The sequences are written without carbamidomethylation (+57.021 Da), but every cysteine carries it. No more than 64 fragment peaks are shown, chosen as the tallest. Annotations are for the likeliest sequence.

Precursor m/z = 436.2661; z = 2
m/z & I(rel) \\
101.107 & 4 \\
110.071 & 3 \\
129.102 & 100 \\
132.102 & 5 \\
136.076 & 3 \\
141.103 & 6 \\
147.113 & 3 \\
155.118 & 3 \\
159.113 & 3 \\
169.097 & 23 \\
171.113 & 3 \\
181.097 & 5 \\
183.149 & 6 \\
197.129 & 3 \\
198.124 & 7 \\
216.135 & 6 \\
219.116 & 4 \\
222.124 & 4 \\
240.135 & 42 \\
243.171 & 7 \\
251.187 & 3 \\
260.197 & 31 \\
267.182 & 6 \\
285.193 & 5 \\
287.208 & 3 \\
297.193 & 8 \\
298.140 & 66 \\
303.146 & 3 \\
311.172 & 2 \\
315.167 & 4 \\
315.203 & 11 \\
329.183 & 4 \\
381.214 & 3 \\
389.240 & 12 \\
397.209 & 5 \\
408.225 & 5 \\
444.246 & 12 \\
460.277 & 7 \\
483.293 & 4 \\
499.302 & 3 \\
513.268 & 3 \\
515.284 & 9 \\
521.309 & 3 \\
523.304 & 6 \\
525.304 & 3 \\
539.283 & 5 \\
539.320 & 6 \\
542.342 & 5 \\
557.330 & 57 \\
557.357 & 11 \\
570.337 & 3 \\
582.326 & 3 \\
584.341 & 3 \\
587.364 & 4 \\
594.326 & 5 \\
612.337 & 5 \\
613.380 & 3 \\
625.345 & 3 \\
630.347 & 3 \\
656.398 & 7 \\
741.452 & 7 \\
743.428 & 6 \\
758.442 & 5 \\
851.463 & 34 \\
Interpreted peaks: {"a1": 101.107, "y1": 132.102, "b2-H2O": 198.124, "b2": 216.135, "y2-NH3": 243.171, "y2": 260.197, "a3": 287.208, "b3-H2O": 297.193, "internal-PAE": 298.140, "internal-AEK-H2O": 311.172, "b3": 315.203, "internal-AEK": 329.183, "y3": 389.240, "internal-VPAE": 397.209, "y4": 460.277, "b5": 483.293, "y5-H2O": 539.320, "y5": 557.330, "a6": 584.341, "b6-H2O": 594.326, "b6": 612.337, "y6": 656.398, "y7": 743.428}
Proposed peptides:
  KSVPAEKL [confident]
Mass error: +0.2 ppm; Bonds covered: 7 of 7; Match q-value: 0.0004; Observed mass: 870.518 Da

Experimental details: Sample organism: Caenorhabditis elegans. The study asks whether the disordered C-terminal domain of the synaptonemal complex protein SYP-4 carries phosphorylation sites that regulate meiotic crossovers in C. elegans. HA-tagged SYP-4 was immunoprecipitated from meiotic nuclei of synchronised young adults (three biological replicates; two trypsin-digested, one chymotrypsin-digested) and analysed for phosphosites. There are no treatment or genotype comparisons. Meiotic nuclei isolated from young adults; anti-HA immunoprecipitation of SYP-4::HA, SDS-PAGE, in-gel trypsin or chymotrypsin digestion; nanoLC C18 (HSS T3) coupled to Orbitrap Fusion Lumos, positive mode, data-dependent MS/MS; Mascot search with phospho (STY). The protease used was chymotrypsin.